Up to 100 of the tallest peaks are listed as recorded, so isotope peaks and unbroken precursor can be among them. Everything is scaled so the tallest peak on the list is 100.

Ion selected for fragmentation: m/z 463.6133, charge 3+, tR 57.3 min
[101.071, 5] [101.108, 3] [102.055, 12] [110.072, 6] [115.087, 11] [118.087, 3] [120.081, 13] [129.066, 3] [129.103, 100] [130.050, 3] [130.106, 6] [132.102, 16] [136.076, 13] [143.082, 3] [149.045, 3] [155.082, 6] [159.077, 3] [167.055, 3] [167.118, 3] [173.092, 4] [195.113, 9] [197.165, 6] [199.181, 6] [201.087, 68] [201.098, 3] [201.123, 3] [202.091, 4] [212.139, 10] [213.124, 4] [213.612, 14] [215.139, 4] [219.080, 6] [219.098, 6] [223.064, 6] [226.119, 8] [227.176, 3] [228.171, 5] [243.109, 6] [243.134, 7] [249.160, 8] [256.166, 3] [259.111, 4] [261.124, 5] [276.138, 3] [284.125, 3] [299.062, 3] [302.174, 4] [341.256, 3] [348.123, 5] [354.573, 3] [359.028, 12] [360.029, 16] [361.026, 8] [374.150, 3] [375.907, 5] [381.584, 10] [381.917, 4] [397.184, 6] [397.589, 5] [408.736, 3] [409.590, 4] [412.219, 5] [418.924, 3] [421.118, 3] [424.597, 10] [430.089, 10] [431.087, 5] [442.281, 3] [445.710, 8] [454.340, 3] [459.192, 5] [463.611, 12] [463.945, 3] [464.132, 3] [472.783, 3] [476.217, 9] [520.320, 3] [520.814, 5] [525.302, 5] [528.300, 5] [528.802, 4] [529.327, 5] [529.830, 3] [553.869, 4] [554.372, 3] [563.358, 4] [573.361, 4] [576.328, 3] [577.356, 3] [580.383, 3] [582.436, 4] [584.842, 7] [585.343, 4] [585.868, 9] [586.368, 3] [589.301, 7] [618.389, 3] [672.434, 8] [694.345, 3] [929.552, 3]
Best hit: KM[Oxidation]AEIKVKLIEA (99%)
Mods: oxidation on M2
Monoisotopic mass: 1387.8109 Da
Mass error: +5.2 ppm
Share of listed intensity explained: 31%
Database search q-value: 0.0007
From protein: Condensin complex subunit 3 (NCAPG, Q9BPX3)
Taxon: Homo sapiens
Measured neutral mass: 1387.818 Da
Residues whose order the peaks leave open: K1-M2, A3-E4, E11-A12
Fragment assignments:
a1: 101.108
immonium E: 102.055
y2-H2O: 201.087
y2-H2O isotope: 202.091
b2-CH4SO: 212.139
y2: 219.098
b2-NH3: 259.111
b2: 276.138
int. IKV: 341.256
int. M[Oxidation]AE: 348.123
b7 2+: 408.736
b4-CH4SO: 412.219
parent-CH4SO 3+: 442.281
int. VKLI: 454.340
b4-NH3: 459.192
parent 3+: 463.611
parent 3+ isotope: 463.945
b8 2+: 472.783
b4: 476.217
b9-H2O 2+: 520.320
b9-NH3 2+: 520.814
b5-CH4SO: 525.302
b9 2+: 529.327
b9 2+ isotope: 529.830
y5: 573.361
b10-NH3 2+: 577.356
b10 2+: 585.868
b10 2+ isotope: 586.368
b5: 589.301
y6: 672.434

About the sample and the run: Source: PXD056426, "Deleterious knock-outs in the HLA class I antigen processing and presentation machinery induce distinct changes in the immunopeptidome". Sample from Homo sapiens. The sample: strain: HAP1; material: cultured cells; extract: HLA class I immunopeptides (W6/32 immunoprecipitation). Protease digestion: not performed. Instrument used: Q Exactive HF. Fragmentation used: HCD.